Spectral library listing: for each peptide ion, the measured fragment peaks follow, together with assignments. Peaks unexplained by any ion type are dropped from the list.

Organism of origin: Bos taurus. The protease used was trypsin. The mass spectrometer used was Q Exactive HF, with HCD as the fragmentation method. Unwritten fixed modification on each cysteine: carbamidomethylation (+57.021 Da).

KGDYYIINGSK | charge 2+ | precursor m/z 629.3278
147.113	91	y_1
186.124	21	b_2
234.144	34	y_2
283.139	17	b_3-H2O
284.127	19	b_3-NH3
291.166	55	y_3
301.151	61	b_3
327.135	14	internal YY
388.183	25	y_4-NH3
405.208	74	y_4
499.184	19	internal GDYY
501.268	18	y_5-NH3
518.295	72	y_5
599.278	16	a_5
620.327	17	prec-H2O++
620.813	35	prec-NH3++
627.273	20	b_5
631.376	67	y_6
740.362	36	b_6
794.435	50	y_7
957.496	45	y_8
1072.515	26	y_9
1129.547	100	y_10
Conf.: 99%

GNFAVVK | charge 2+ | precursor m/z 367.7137
147.113	100	y_1
155.045	22	b_2-NH3
172.071	20	b_2
246.181	44	y_2
345.250	35	y_3
416.288	28	y_4
563.358	29	y_5
Conf.: 98%

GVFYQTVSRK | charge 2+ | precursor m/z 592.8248
147.113	53	y_1
157.098	32	b_2
304.162	100	b_3
489.318	34	y_4
514.780	31	y_8++
590.354	60	y_5
718.421	76	y_6
881.482	48	y_7
Conf.: 99%